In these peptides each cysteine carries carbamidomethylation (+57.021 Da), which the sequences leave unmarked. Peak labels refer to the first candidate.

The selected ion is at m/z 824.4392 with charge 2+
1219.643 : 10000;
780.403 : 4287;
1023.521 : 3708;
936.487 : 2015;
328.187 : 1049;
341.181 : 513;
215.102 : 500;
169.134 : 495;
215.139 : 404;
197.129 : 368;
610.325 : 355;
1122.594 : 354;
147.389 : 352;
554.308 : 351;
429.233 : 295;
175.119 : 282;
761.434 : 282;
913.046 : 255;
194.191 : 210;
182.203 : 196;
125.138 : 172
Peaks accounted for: 169.134: int PV-CO | 175.119: y1 | 197.129: int PV | 215.102: b2 | 215.139: int LT | 328.187: b3 | 341.181: int PVSG | 429.233: b4 | 554.308: y4 | 610.325: y11 2+ | 780.403: y6 | 936.487: y8 | 1023.521: y9 | 1122.594: y10 | 1219.643: y11
Match: VDLTPVSGVPEEHIR, secure, 99%
Modified residues: none
Formula: C72H118N20O24
Calculated mass: 1646.8628 Da
Precursor mass error: +0.6 ppm
Bonds covered: 9 of 14
Source protein: NADH dehydrogenase [ubiquinone] iron-sulfur protein 4, mitochondrial (LOC113501447, A0A7E5WCD8)
Location: 102-116
Protein's organism: Trichoplusia ni
Observed mass: 1646.864 Da
Residues whose order the peaks leave open: V1-D2, G8-V9, P10-E11, E12-I14

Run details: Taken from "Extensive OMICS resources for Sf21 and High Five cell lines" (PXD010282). Species in the dataset: Spodoptera frugiperda and Trichoplusia ni. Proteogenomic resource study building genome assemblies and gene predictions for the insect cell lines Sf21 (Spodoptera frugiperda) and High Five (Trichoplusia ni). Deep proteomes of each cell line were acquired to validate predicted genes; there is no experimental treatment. The peptides result from digestion with trypsin. Charge deconvolution was applied to those fragments whose charge was readable.